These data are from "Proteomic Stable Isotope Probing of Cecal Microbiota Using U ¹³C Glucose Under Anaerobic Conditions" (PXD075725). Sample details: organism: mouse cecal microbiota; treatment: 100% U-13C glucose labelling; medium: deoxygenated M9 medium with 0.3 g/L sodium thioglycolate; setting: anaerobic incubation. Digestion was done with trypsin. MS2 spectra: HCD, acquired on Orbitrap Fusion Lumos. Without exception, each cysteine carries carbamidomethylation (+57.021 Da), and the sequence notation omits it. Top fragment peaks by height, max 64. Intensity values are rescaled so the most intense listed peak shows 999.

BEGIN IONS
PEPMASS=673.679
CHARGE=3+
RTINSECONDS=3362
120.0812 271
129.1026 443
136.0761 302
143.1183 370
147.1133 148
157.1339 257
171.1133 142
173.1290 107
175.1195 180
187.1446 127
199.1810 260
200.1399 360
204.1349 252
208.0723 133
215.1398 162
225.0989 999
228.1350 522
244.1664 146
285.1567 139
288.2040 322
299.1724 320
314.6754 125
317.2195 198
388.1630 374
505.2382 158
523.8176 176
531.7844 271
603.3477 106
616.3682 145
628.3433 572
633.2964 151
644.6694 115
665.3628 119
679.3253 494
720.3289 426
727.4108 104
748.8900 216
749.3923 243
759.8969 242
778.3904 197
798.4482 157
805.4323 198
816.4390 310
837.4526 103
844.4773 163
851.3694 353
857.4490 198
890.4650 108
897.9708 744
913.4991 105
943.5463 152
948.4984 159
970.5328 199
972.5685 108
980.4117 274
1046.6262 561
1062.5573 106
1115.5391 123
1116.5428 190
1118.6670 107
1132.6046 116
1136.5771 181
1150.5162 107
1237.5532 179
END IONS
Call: SHYLGESICKDLGIELGK
Confidence: 99%
Modifications: only the fixed ones
Formula: C88H143N23O29S
Bond coverage: 11 of 17
Observed mass: 2018.015 Da
Residues the ladder does not order: G5-I8, D11-L12, G13-E15
Identified fragments:
  129.1026 y1-H2O
  136.0761 immonium Y
  147.1133 y1
  204.1349 y2
  225.0989 b2
  317.2195 y3
  388.1630 b3
  616.3682 y6
  644.6694 y17³⁺
  759.8969 y14²⁺
  778.3904 b14-H2O²⁺
  816.4390 y15²⁺
  844.4773 y8
  897.9708 y16²⁺
  972.5685 y9
  1132.6046 y10